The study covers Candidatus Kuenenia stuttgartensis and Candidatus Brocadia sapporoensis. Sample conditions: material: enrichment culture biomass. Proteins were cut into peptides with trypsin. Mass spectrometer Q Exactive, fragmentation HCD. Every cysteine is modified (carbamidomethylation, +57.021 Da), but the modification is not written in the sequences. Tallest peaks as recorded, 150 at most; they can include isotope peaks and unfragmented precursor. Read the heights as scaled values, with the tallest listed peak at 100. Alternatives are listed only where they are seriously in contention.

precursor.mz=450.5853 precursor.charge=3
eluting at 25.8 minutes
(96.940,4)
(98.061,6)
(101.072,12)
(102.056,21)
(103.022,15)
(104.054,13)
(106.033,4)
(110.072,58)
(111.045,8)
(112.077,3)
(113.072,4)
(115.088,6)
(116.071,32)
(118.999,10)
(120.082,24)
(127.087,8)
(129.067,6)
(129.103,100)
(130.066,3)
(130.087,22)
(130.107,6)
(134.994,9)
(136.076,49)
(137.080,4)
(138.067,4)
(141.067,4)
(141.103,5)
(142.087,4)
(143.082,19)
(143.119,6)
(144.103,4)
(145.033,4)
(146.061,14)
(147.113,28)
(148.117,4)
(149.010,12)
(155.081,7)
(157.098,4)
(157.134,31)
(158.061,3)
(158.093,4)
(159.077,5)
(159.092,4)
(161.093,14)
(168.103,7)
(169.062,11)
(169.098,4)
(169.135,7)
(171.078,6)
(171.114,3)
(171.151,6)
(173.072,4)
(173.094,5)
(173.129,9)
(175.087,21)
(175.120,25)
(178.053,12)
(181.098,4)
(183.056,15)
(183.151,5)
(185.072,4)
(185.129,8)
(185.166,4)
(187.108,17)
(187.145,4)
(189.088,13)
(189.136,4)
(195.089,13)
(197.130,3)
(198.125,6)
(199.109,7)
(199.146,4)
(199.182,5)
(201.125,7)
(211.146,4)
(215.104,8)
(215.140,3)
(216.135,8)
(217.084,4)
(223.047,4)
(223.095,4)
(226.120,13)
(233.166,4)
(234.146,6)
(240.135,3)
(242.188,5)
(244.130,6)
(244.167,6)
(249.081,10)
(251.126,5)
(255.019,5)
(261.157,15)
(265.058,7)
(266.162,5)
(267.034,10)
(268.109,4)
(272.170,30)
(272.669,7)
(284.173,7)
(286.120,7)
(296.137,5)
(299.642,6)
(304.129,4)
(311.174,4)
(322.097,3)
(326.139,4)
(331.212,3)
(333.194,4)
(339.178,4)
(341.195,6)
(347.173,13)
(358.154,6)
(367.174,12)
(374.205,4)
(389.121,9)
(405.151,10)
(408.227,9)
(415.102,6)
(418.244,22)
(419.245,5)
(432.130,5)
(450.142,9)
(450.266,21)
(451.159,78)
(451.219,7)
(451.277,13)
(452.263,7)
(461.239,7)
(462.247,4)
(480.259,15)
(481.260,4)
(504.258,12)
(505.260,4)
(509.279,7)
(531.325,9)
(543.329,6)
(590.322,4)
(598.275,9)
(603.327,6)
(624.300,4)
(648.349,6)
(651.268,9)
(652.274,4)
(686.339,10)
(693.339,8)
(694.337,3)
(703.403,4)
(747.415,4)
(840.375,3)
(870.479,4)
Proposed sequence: ATGHIPAVVYGHK (prob. 99%)
Chemical formula: C62H96N18O16 | Precursor mass error: +6.6 ppm | Explained intensity: 28% | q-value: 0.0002 | Protein match: Large ribosomal subunit protein bL25 (RplY, Q1Q7H1) | Position in protein: 24-36 | Precursor neutral mass: 1348.734 Da
Peaks accounted for:
110.072 → immonium H
129.103 → y1-H2O+
130.087 → y1-NH3+
130.107 → y1-H2O+ iso1
136.076 → immonium Y
137.080 → immonium Y iso1
147.113 → y1+
148.117 → y1+ iso1
155.081 → b2-H2O+
173.094 → b2+
175.087 → b4-H2O++
266.162 → y2-H2O+
284.173 → y2+
296.137 → int. TGH
339.178 → a4+
341.195 → y3+
358.154 → int. YGH
367.174 → b4+
419.245 → int. HIPA
452.263 → a5+
480.259 → b5+
481.260 → b5+ iso1
504.258 → y4+
505.260 → y4+ iso1
603.327 → y5+
648.349 → b7+
747.415 → b8+
870.479 → y8+